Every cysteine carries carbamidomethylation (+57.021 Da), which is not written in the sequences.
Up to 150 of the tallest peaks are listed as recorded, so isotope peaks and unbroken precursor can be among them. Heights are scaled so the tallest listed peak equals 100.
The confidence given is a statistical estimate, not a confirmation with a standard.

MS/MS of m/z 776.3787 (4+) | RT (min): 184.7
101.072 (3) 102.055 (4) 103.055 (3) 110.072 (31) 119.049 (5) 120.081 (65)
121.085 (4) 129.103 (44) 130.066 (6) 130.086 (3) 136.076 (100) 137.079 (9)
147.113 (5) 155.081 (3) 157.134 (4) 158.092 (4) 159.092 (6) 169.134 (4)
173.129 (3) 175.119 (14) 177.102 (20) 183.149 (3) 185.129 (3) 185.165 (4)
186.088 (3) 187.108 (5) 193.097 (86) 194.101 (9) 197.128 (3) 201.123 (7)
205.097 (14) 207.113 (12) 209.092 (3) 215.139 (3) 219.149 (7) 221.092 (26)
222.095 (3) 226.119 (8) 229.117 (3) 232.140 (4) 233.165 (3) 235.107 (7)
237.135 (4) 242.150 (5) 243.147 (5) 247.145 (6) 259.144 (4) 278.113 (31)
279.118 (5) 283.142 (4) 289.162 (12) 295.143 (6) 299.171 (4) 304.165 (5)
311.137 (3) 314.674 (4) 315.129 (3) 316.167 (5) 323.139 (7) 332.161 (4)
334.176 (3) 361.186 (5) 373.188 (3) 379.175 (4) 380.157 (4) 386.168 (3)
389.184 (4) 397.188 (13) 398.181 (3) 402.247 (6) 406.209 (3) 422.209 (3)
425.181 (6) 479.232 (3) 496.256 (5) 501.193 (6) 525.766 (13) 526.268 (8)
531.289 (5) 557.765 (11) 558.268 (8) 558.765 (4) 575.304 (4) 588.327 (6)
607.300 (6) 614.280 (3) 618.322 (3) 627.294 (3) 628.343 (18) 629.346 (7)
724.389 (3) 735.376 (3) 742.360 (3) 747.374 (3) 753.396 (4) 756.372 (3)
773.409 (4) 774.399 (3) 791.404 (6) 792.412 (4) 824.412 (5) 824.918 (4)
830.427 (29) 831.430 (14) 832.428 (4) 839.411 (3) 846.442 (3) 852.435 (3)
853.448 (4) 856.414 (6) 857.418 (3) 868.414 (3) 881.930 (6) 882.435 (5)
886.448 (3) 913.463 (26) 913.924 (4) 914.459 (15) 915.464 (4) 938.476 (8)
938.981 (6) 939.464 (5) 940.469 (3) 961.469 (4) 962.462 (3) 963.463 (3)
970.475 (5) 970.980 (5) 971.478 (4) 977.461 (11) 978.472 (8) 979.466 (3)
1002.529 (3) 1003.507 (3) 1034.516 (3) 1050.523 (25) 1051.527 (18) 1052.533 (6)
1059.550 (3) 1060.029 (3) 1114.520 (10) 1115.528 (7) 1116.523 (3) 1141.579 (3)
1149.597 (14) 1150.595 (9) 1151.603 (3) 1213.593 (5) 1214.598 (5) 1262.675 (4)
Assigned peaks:
- 101.072: imm. Q
- 102.055: imm. E
- 110.072: imm. H
- 120.081: imm. F
- 121.085: imm. F isotope
- 136.076: imm. Y
- 137.079: imm. Y isotope
- 157.134: internal AI-CO
- 158.092: y1-NH3
- 159.092: imm. W
- 175.119: y1
- 177.102: internal GF-CO
- 185.129: internal AI
- 186.088: internal NA
- 187.108: internal VS
- 193.097: a2
- 194.101: a2 isotope
- 201.123: internal LD-CO
- 205.097: internal GF
- 207.113: internal SF-CO
- 219.149: internal FV-CO
- 221.092: b2
- 222.095: b2 isotope
- 229.117: internal LD
- 232.140: y2
- 235.107: internal SF
- 237.135: internal VH
- 243.147: internal NK
- 247.145: internal FV
- 278.113: b3
- 279.118: b3 isotope
- 283.142: internal FY-CO
- 289.162: y3
- 299.171: internal NAI
- 304.165: internal GFV
- 311.137: internal FY
- 315.129: internal AEN
- 316.167: internal FVS-H2O
- 334.176: internal FVS
- 386.168: internal AENA
- 397.188: a4
- 402.247: y4
- 406.209: internal YNK
- 425.181: b4
- 525.766: y10-CH4SO²⁺
- 526.268: y10-CH4SO²⁺ isotope
- 557.765: y10²⁺
- 558.268: y10²⁺ isotope
- 558.765: y10²⁺ 2nd isotope
- 588.327: y5
- 607.300: y11²⁺
- 756.372: y14²⁺
- 773.409: y7
- 830.427: y8
- 831.430: y8 isotope
- 832.428: y8 2nd isotope
- 856.414: y16²⁺
- 881.930: y17-CH4SO²⁺
- 882.435: y17-CH4SO²⁺ isotope
- 913.463: y9-CH4SO
- 913.924: y17²⁺
- 914.459: y9-CH4SO isotope
- 915.464: y9-CH4SO 2nd isotope
- 938.476: y18-CH4SO²⁺
- 938.981: y18-CH4SO²⁺ isotope
- 961.469: y26³⁺
- 970.475: y18²⁺
- 970.980: y18²⁺ isotope
- 971.478: y18²⁺ 2nd isotope
- 977.461: y9
- 978.472: y9 isotope
- 1002.529: y19-CH4SO²⁺
- 1034.516: y19²⁺
- 1050.523: y10-CH4SO
- 1051.527: y10-CH4SO isotope
- 1052.533: y10-CH4SO 2nd isotope
- 1114.520: y10
- 1115.528: y10 isotope
- 1116.523: y10 2nd isotope
- 1149.597: y11-CH4SO
- 1150.595: y11-CH4SO isotope
- 1151.603: y11-CH4SO 2nd isotope
- 1213.593: y11
- 1214.598: y11 isotope
- 1262.675: y12-CH4SO
Possible peptides:
1. GYGFVSFYNKLDAENAIVHM[+15.9949]GGQWLGGR, probability 0.99
Modified residues: oxidation on M20 | Matched intensity: 75% | Bonds covered: 18 of 27 | Protein match: Nucleolysin TIAR (TIAL1, Q01085) | Location: 139-166 | Taxon: Homo sapiens

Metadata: The sample is from Homo sapiens. Sample details: material: peripheral blood mononuclear cells; treatment: inflammatory stimulation; extract: nuclear proteins; method: Q Exactive LC-MS/MS. Proteins were subjected to digestion with trypsin. Note that fragmentation was by HCD.